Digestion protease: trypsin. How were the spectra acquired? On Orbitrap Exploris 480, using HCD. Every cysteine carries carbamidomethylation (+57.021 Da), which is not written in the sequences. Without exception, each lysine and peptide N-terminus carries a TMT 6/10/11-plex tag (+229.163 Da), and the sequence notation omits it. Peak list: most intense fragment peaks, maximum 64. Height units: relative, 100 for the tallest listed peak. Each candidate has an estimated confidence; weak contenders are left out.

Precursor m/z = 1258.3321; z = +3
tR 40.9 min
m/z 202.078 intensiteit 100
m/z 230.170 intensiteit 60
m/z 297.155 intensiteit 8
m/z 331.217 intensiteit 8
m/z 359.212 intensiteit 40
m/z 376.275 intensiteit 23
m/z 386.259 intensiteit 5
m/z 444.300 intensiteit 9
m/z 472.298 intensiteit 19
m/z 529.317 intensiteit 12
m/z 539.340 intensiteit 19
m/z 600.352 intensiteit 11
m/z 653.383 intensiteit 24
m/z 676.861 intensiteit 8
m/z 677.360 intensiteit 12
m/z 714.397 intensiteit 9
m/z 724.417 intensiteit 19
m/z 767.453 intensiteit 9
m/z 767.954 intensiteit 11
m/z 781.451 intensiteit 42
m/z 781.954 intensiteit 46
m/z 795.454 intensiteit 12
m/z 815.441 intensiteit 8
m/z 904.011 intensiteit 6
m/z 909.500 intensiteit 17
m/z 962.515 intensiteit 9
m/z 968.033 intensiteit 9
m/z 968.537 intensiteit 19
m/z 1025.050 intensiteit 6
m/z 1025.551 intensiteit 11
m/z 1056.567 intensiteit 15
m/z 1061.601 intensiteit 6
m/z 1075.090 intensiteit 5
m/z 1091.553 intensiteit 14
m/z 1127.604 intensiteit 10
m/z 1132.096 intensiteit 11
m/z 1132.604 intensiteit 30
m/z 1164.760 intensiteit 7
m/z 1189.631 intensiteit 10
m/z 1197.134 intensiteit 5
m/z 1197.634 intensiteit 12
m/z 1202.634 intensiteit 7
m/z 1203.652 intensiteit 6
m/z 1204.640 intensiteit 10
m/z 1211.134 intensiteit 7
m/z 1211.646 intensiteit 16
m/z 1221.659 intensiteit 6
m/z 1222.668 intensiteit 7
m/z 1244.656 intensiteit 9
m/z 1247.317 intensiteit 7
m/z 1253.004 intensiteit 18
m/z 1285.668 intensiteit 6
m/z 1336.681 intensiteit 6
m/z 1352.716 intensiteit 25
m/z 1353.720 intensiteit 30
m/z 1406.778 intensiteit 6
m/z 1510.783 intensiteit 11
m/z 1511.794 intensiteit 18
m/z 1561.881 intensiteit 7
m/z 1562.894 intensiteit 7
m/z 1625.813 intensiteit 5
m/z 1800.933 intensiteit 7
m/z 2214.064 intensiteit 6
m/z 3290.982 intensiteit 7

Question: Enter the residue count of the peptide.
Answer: It contains 28 residues.

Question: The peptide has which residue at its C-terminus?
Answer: Residue: lysine (K).

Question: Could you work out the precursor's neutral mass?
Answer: The m/z less the proton mass (1.00728), all multiplied by 3, is 3771.974 Da.

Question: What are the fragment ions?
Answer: {"376.275": "y_1+", "539.340": "y_2+", "653.383": "y_3+", "724.417": "y_4+", "795.454": "y_5+", "909.500": "y_6+", "1056.567": "y_7+", "1127.604": "y_8+", "1352.716": "y_10+", "676.861": "y_10++", "1510.783": "y_12+", "1625.813": "y_13+", "359.212": "b_1+", "472.298": "b_2+", "529.317": "b_3+", "600.352": "b_4+", "714.397": "b_5+", "815.441": "b_6+", "962.515": "b_7+", "1091.553": "b_8+", "1204.640": "b_9+", "1561.881": "b_10+", "781.451": "b_10++", "968.033": "b_13++", "1025.050": "b_14++", "1132.096": "b_16++", "1211.134": "b_18++", "1202.634": "b_18-NH3++", "331.217": "a_1+", "444.300": "a_2+", "297.155": "int. PQA", "230.170": "tag ion", "677.360": "y_10++ isotope", "781.954": "b_10++ isotope", "968.537": "b_13++ isotope", "1025.551": "b_14++ isotope", "1353.720": "y_10+ isotope", "1511.794": "y_12+ isotope", "1562.894": "b_10+ isotope"}

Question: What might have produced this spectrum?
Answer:
  EIGANTFELKPFENVDGTPQAFNAANYK [high, 99%]

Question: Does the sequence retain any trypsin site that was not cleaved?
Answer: No, none.